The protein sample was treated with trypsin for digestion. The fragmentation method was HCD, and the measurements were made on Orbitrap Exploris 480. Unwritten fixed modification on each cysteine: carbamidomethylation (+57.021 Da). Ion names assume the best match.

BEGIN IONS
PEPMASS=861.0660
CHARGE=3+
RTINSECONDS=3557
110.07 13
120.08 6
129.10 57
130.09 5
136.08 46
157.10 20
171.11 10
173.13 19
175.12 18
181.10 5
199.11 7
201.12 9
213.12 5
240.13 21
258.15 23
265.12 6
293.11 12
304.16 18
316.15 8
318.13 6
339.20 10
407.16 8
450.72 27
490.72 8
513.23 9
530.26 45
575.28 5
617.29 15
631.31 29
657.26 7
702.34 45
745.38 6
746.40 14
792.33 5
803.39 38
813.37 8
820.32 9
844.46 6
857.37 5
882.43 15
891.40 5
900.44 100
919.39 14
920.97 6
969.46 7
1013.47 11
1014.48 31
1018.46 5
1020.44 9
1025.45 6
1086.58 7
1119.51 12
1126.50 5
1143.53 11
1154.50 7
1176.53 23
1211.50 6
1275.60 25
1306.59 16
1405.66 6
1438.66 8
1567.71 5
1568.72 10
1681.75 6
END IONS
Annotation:
175.12	y1
304.16	y2
530.26	y4
631.31	y5
702.34	y6
803.39	y7
900.44	y8
450.72	y8²⁺
1014.48	y9
1143.53	y10
1306.59	y11
1405.66	y12
1568.72	y13
157.10	b2
258.15	b3
1013.47	b9
1176.53	b10
1275.60	b11
1438.66	b12
1567.71	b13
1681.75	b14
513.23	y4-NH3
882.43	y8-H2O
1126.50	y10-NH3
240.13	b3-H2O
339.20	b4-H2O
129.10	a2
171.11	internal PT-CO
173.13	internal VT-CO
181.10	internal PT-H2O
199.11	internal PT
201.12	internal VT
265.12	internal YE-CO
293.11	internal YE
316.15	internal TVD
407.16	internal YEN
110.07	Imm-H
120.08	Imm-F
136.08	Imm-Y
Assignment: GVTVDEFQHYVYENPTATPEER [near certain]
Precursor mass error: -0.3 ppm; Share of listed intensity explained: 80%; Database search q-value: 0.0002; Measured neutral mass: 2580.176 Da; Specificity: one end was not made by the enzyme; Residues the ladder does not order: G1-V2, V4-H9, P19-E20